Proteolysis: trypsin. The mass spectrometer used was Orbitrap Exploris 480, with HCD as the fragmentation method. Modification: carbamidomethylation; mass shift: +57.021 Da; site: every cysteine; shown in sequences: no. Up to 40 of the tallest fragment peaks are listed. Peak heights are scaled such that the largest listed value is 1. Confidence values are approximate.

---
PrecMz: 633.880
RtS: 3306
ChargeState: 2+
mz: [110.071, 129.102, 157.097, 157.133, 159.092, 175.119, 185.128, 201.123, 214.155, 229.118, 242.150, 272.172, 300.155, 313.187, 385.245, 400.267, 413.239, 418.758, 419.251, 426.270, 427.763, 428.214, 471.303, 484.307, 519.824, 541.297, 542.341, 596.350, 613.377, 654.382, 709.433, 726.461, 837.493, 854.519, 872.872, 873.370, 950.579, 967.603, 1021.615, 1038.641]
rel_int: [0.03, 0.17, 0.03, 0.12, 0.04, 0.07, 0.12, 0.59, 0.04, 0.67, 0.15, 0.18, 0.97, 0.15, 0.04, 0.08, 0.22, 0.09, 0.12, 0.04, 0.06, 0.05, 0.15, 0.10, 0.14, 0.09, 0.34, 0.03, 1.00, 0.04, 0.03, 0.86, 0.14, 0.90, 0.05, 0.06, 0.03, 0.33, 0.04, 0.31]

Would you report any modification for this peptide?
No modification to report.

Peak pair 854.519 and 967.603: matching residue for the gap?
The observed gap, 113.084, agrees with the residue mass of leucine or isoleucine (L/I), 113.084.

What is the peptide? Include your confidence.
DIALQIAAAKPR (high)

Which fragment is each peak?
ion	m/z
int(IA-CO)	157.133
y1	175.119
int(IA)	185.128
a2	201.123
int(LQ-CO)	214.155
b2	229.118
int(LQ)	242.150
y2	272.172
b3	300.155
int(ALQ)	313.187
a4	385.245
y3	400.267
b4	413.239
y8-NH3(2+)	419.251
int(IALQ)	426.270
y8(2+)	427.763
y4	471.303
y9(2+)	484.307
y10(2+)	519.824
b5	541.297
y5	542.341
y6-NH3	596.350
y6	613.377
b6	654.382
y7-NH3	709.433
y7	726.461
y8-NH3	837.493
y8	854.519
y9-NH3	950.579
y9	967.603
y10-NH3	1021.615
y10	1038.641

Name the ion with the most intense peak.
m/z 613.377: y6, the last 6 residues (AAAKPR), charge 1+.

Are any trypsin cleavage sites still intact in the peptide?
Missed sites: 0.

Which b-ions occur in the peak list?
b2, b3, b4, b5 and b6.

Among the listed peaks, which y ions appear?
y1, y2, y3, y4, y5, y6, y7, y8, y9 and y10.